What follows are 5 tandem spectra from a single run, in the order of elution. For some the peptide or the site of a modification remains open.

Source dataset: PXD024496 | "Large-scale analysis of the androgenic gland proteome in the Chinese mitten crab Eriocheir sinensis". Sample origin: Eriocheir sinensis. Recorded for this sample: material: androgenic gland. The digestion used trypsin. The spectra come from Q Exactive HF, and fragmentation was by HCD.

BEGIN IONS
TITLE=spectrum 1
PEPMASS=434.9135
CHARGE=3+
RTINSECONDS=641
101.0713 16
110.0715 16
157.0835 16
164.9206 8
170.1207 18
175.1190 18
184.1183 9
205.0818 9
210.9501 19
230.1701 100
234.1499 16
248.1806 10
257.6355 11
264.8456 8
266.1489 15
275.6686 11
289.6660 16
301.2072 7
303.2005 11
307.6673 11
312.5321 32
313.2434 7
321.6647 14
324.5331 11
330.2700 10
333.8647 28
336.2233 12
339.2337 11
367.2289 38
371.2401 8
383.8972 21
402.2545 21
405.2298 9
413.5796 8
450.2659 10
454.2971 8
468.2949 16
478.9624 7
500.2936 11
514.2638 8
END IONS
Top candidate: [TMT6plex]-HM[Oxidation]QK[TMT6plex]VDA
Assignment confidence: toss-up
What each peak is:
y2 205.0818
b1 367.2289
b1++ 184.1183
b2 514.2638
b2++ 257.6355
b3++ 321.6647
b4++ 500.2936
b2-CH4SO 450.2659
a1 339.2337
precursor-CH4SO+++ 413.5796
Imm-Q 101.0713
Imm-H 110.0715
intact tag 230.1701

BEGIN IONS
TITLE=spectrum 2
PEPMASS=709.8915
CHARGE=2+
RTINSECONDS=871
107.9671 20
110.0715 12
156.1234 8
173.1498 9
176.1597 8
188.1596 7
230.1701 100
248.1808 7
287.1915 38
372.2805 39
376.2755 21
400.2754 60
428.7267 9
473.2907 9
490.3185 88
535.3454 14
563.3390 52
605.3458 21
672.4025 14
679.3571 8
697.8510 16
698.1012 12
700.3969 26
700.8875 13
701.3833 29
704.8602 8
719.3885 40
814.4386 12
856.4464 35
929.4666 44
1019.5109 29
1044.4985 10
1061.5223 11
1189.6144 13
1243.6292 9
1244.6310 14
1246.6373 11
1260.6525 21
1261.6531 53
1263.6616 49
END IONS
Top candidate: [TMT6plex]-GIYHNDNK[TMT6plex]
Assignment confidence: near certain
Mods: a TMT 6/10/11-plex tag on the N-terminus and a TMT 6/10/11-plex tag on K8 | Molecular formula: C57[13C]8H101N15[15N]2O18 | Precursor mass error: -2.5 ppm | Bond coverage: 7 of 7 | Protein match: Arginine kinase (Q9NH48)
What each peak is:
y1 376.2755
y2 490.3185
y3 605.3458
y4 719.3885
y5 856.4464
y5++ 428.7267
y6 1019.5109
b1 287.1915
b2 400.2754
b3 563.3390
b4 700.3969
b5 814.4386
b6 929.4666
y2-NH3 473.2907
a2 372.2805
a3 535.3454
a4 672.4025
precursor-H2O++ 700.8875
precursor-NH3++ 701.3833
Imm-H 110.0715
intact tag 230.1701

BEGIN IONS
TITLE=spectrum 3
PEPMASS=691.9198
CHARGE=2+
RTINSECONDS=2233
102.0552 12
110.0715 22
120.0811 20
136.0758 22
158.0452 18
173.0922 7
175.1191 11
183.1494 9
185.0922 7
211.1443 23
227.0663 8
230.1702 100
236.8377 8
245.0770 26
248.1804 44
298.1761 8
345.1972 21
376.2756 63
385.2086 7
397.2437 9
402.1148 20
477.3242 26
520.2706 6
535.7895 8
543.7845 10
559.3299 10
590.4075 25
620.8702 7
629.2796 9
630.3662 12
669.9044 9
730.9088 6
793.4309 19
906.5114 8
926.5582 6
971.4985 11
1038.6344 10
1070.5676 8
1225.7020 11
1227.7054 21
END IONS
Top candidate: [TMT6plex]-DLTAYLTK[TMT6plex]
Assignment confidence: very likely
Mods: a TMT 6/10/11-plex tag on the N-terminus and a TMT 6/10/11-plex tag on K8 | Molecular formula: C58[13C]8H109N11[15N]2O18 | Precursor mass error: +2.0 ppm | Bond coverage: 6 of 7 | Protein match: Skeletal muscle actin 1 (ActSK1, A0A0B5J9E4)
What each peak is:
y1 376.2756
y2 477.3242
y3 590.4075
y7 1038.6344
b1 345.1972
b3 559.3299
b4 630.3662
b5 793.4309
b6 906.5114
Imm-Y 136.0758
intact tag 230.1702

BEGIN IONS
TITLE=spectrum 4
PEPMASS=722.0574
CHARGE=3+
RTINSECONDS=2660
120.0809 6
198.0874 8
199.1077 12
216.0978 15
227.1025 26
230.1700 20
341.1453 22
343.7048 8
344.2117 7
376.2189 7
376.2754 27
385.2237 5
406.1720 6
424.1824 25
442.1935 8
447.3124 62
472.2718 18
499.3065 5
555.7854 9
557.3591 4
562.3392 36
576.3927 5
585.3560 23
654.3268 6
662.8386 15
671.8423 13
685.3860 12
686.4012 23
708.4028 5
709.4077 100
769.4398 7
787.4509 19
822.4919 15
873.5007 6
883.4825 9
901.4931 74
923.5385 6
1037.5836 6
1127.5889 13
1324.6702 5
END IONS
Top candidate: [TMT6plex]-NQLTTNPENTIFDAK[TMT6plex]
Assignment confidence: near certain
Mods: a TMT 6/10/11-plex tag on the N-terminus and a TMT 6/10/11-plex tag on K15 | Molecular formula: C89[13C]8H156N22[15N]2O31 | Precursor mass error: -3.4 ppm | Bond coverage: 13 of 14
What each peak is:
y1 376.2754
y2 447.3124
y3 562.3392
y4 709.4077
y5 822.4919
y6 923.5385
y7 1037.5836
b1 344.2117
b2 472.2718
b3 585.3560
b4 686.4012
b5 787.4509
b6 901.4931
b8 1127.5889
b5-H2O 769.4398
b6-H2O 883.4825
b10-H2O 1324.6702
a3 557.3591
a6 873.5007
int(TN-H2O) 198.0874
int(PE-CO) 199.1077
int(TN) 216.0978
int(PE) 227.1025
int(NPE) 341.1453
int(TNPE) 442.1935
Imm-F 120.0809
intact tag 230.1700

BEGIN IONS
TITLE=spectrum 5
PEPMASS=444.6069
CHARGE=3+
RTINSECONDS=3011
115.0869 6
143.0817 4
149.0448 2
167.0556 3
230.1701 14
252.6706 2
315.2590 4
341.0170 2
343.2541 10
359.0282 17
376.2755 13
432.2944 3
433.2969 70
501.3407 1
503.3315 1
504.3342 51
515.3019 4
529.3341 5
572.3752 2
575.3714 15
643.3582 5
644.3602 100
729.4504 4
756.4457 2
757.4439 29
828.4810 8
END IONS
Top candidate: [TMT6plex]-LWDLAAGK[TMT6plex]
Assignment confidence: near certain
Mods: a TMT 6/10/11-plex tag on the N-terminus and a TMT 6/10/11-plex tag on K8 | Molecular formula: C57[13C]8H104N12[15N]2O15 | Precursor mass error: -1.9 ppm | Bond coverage: 7 of 7 | Protein match: Small ribosomal subunit protein RACK1 (A0A0N9EIN2)
What each peak is:
y1 376.2755
y2 433.2969
y3 504.3342
y3++ 252.6706
y4 575.3714
b1 343.2541
b2 529.3341
b3 644.3602
b4 757.4439
b5 828.4810
a1 315.2590
a2 501.3407
a4 729.4504
int(AA-CO) 115.0869
int(AA) 143.0817
intact tag 230.1701